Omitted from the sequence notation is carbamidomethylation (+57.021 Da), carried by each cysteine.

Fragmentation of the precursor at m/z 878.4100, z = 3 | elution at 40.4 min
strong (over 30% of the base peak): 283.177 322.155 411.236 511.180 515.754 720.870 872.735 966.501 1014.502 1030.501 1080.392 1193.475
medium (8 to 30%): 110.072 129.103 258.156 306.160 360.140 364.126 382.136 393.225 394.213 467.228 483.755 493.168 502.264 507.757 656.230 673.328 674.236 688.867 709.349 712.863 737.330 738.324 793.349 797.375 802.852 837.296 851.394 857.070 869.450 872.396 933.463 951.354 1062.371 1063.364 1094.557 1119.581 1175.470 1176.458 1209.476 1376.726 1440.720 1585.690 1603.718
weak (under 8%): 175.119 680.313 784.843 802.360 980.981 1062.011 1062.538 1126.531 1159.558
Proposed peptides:
1. EDHEYYNEIPGKQPPVGGVSDM(+15.99)R: high, 90%
Modified residues: oxidation on M22; Precursor error: +8.3 ppm; Matched intensity: 79%; Protein's organism: Homo sapiens
Matched peaks:
immonium H	110.07
y1	175.12
y2-CH4SO	258.16
internal PGK	283.18
y2	322.16
b3-H2O	364.13
b3	382.14
internal PGKQ	411.24
y9++	467.23
y10-CH4SO++	483.76
b4-H2O	493.17
b4	511.18
y10++	515.75
b5-H2O	656.23
y7-CH4SO	673.33
b5	674.24
y6	680.31
y14-CH4SO++	688.87
y14++	720.87
y7	737.33
b12++	738.32
b13-H2O++	793.35
b13++	802.36
b6	837.30
parent-CH4SO+++	857.07
y9-CH4SO	869.45
parent-H2O+++	872.40
parent-NH3+++	872.74
y9	933.46
b7	951.35
y10-CH4SO	966.50
y10	1030.50
y19++	1062.01
b8-H2O	1062.37
b8-NH3	1063.36
b8	1080.39
y11-CH4SO	1094.56
y20++	1126.53
b9-H2O	1175.47
b9-NH3	1176.46
b9	1193.48
y14-CH4SO	1376.73
y14	1440.72
b13-H2O	1585.69
b13	1603.72

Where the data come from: Material from Homo sapiens was analysed. The proteins underwent trypsin digestion. Fragmentation | HCD.